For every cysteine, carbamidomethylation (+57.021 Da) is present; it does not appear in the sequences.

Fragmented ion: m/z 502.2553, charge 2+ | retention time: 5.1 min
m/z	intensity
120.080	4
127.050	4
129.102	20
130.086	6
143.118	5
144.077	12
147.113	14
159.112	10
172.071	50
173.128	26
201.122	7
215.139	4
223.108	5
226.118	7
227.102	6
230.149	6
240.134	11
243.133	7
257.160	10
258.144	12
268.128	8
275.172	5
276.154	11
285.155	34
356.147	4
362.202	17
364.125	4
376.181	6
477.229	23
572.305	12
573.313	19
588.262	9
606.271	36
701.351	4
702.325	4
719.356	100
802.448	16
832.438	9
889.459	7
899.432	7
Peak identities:
| m/z | ion |
|---|---|
| 147.113 | y1 |
| 275.172 | y2 |
| 362.202 | y3 |
| 477.229 | y4 |
| 606.271 | y5 |
| 719.356 | y6 |
| 832.438 | y7 |
| 889.459 | y8 |
| 172.071 | b2 |
| 285.155 | b3 |
| 129.102 | y1-H2O |
| 130.086 | y1-NH3 |
| 258.144 | y2-NH3 |
| 588.262 | y5-H2O |
| 701.351 | y6-H2O |
| 702.325 | y6-NH3 |
| 268.128 | b3-NH3 |
| 144.077 | a2 |
| 257.160 | a3 |
| 215.139 | int LE-CO |
| 243.133 | int LE |
Candidate: NGILEDSQK
Probability: 0.99
Explained intensity: 70%
Bonds covered: 8 of 8
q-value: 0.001
Neutral mass: 1002.496 Da
Order not fixed by the main ion series: none

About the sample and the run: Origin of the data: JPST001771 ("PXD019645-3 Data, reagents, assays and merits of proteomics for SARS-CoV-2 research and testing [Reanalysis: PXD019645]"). The sample: material: cells. Protein digestion was performed with trypsin. The experiment used Orbitrap Fusion Lumos as its mass spectrometer.